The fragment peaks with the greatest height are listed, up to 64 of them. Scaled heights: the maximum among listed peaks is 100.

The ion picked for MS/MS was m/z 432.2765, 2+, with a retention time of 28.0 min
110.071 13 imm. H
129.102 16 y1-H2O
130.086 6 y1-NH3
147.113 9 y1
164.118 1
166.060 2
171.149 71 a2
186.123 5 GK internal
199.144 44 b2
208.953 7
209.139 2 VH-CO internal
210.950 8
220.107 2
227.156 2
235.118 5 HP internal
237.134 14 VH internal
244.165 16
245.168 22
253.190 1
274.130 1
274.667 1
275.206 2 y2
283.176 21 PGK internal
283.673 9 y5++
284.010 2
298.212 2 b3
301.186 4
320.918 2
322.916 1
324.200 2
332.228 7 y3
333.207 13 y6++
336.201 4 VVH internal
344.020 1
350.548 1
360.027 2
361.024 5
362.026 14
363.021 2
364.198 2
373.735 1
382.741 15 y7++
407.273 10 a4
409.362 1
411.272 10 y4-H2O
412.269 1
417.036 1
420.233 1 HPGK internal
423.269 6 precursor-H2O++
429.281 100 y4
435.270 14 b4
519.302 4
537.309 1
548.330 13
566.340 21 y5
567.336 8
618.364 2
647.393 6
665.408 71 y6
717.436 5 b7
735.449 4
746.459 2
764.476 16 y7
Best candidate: VVVHPGKK
Match confidence: 99%
Molecular formula: C40H70N12O9
Error: -0.5 ppm
Protein: Dihydropyrimidinase-related protein 5 (DPYSL5, Q9BPU6)
Protein positions: 498-505
Stretches of unproven order: none

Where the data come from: Source species: Homo sapiens. Fragmented using HCD.